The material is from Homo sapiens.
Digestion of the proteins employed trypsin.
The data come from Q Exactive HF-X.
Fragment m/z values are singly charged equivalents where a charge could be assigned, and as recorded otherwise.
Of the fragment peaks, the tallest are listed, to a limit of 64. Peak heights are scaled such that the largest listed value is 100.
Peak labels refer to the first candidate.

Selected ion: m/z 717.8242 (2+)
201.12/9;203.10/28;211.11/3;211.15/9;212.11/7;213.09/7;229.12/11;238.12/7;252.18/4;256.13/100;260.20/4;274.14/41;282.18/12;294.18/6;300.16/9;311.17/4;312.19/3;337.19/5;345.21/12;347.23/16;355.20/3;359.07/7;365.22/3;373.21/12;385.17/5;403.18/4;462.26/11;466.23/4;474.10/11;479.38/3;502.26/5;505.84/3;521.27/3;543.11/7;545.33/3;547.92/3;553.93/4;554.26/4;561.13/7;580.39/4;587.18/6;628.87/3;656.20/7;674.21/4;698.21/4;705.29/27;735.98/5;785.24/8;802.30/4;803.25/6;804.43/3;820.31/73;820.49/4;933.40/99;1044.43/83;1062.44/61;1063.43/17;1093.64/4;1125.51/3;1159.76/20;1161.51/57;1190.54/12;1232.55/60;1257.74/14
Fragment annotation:
* 260.20 = y2 +LK
* 347.23 = y3 +S
* 462.26 = y4 +D
* 705.29 = y5 +Y(+79.97)
* 820.31 = y6 +D
* 933.40 = y7 +I
* 1062.44 = y8 +E
* 1161.51 = y9 +V
* 1232.55 = y10 +A
* 203.10 = b2 +TT
* 274.14 = b3 +A
* 373.21 = b4 +V
* 502.26 = b5 +E
* 802.30 = y6-H2O
* 1044.43 = y8-H2O
* 256.13 = b3-H2O
* 355.20 = b4-H2O
* 345.21 = a4
* 201.12 = int(SL)
* 211.11 = int(VE-H2O)
* 229.12 = int(VE)
* 300.16 = int(AVE)
* 359.07 = int(DY(+79.97))
* 561.13 = int(DY(+79.97)DS)
First choice: TTAVEIDY(+79.97)DSLK, probability 99%
Elemental formula: C59H96N13O26P
Theoretical neutral mass: 1433.6327 Da
Precursor mass error: +0.8 ppm
Species: Homo sapiens
Observed mass: 1433.634 Da
Residues the ladder does not order: L11-K12